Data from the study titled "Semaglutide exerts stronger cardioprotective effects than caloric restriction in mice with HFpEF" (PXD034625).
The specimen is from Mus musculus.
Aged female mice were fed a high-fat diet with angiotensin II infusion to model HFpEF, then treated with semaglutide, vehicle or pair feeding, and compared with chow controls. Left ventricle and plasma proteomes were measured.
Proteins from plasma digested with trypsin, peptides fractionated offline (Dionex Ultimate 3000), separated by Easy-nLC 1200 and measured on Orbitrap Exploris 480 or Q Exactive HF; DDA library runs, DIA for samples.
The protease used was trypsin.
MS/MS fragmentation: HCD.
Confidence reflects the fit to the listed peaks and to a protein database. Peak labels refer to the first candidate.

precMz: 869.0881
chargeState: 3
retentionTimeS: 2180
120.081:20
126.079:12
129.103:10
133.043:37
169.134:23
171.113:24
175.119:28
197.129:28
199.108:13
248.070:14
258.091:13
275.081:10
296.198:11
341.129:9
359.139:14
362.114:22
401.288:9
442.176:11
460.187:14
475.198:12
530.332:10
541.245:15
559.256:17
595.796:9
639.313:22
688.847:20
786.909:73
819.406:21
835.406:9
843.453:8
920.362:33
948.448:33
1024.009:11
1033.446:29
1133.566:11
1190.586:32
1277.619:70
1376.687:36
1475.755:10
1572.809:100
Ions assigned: y1+ (175.119); y3+ (401.288); y4+ (530.332); y6+ (819.406); y7+ (948.448); y8+ (1133.566); y9+ (1190.586); y9++ (595.796); y10+ (1277.619); y10++ (639.313); y11+ (1376.687); y11++ (688.847); y12+ (1475.755); y13+ (1572.809); y13++ (786.909); y14++ (843.453); y17++ (1024.009); y21+++ (835.406); b2+ (199.108); b3+ (359.139); b4+ (460.187); b5+ (559.256); b8+ (920.362); b9+ (1033.446); b3-H2O+ (341.129); b4-H2O+ (442.176); b5-H2O+ (541.245); a2+ (171.113); PV-CO internal (169.134); PV internal (197.129); SC(+57.02) internal (248.070); PC(+57.02) internal (258.091); C(+57.02)N internal (275.081); PVV internal (296.198); SC(+57.02)N internal (362.114); K(+57.02)EC(+57.02) internal (475.198); imm(C(cam)) (133.043)
Proposed sequence: TPC(+57.02)TVSC(+57.02)NIPVVSGK(+57.02)EC(+57.02)EEIIR
Match confidence: 75%
Could also be: something unlisted, 25%
Observed mass: 2604.242 Da